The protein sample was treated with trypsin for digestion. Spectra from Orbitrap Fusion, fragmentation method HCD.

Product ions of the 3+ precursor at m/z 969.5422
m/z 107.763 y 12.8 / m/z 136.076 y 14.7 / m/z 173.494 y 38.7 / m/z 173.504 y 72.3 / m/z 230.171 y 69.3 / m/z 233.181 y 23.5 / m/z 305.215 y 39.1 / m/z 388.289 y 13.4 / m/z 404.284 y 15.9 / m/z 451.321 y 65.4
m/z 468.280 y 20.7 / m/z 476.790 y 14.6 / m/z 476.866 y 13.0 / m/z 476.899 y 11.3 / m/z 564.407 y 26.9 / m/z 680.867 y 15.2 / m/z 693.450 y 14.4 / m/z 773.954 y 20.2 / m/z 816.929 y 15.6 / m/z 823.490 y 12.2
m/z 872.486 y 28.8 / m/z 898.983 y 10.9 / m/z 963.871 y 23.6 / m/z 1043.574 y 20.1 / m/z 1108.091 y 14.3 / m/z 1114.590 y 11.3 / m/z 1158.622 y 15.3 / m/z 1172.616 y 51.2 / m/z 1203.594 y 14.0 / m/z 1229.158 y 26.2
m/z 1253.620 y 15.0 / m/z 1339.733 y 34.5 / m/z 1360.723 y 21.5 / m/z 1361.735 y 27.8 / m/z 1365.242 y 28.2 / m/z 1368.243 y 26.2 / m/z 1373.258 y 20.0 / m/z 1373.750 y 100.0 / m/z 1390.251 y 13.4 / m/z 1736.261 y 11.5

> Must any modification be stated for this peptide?
Yes, it bears a TMTpro tag on the N-terminus, a TMTpro tag on K4, a TMTpro tag on K7 and a TMTpro tag on K13.

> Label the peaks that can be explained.
451.321 = y1 +K[TMTpro], 564.407 = y2 +I, 693.450 = y3 +E, 1114.590 = y6 +YEE, 773.954 = y7²⁺ +K[TMTpro], 468.280 = b1 +[TMTpro]-Y, 1360.723 = b6, 680.867 = b6²⁺, 963.871 = prec-NH3³⁺, 136.076 = immonium Y, 305.215 = intact tag, 1361.735 = b6 isotope

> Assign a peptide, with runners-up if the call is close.
[TMTpro]-YSEK[TMTpro]EDK[TMTpro]YEEEIK[TMTpro]
Est. probability: 99%

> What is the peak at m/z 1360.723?
What appears at m/z 1360.723 is b6, namely the first 6 residues (YSEKED), charge 1+.

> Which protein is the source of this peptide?
Tropomyosin alpha-4 chain (Tpm4, Q6IRU2), residues 178 to 190.

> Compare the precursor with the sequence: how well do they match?
Using the theoretical m/z of 969.5428, one obtains an error of -0.7 ppm.

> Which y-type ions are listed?
y1, y2, y3, y6 and y7.